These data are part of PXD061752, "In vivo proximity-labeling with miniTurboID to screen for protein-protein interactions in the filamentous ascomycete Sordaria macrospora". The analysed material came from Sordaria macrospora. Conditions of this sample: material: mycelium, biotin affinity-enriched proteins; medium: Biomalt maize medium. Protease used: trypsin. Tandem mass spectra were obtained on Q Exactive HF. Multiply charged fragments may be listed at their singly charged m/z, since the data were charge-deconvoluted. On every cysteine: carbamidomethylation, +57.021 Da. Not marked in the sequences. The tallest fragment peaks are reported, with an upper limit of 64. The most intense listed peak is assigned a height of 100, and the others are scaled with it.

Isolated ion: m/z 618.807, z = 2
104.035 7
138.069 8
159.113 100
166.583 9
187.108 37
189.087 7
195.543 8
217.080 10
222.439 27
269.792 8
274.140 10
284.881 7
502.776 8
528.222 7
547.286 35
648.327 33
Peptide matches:
1. SVSESVTPSTSR	90%
Chemical formula: C49H85N15O22
Theoretical neutral mass: 1235.5994 Da
Share of listed intensity explained: 72%
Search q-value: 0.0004
Measured neutral mass: 1235.599 Da
Residues whose order the peaks leave open: S1-V2, E4-V6, P8-R12
Fragment ions: 547.286 (y5); 648.327 (y6); 187.108 (b2); 274.140 (b3); 159.113 (a2); 189.087 (int. ST); 217.080 (int. SE)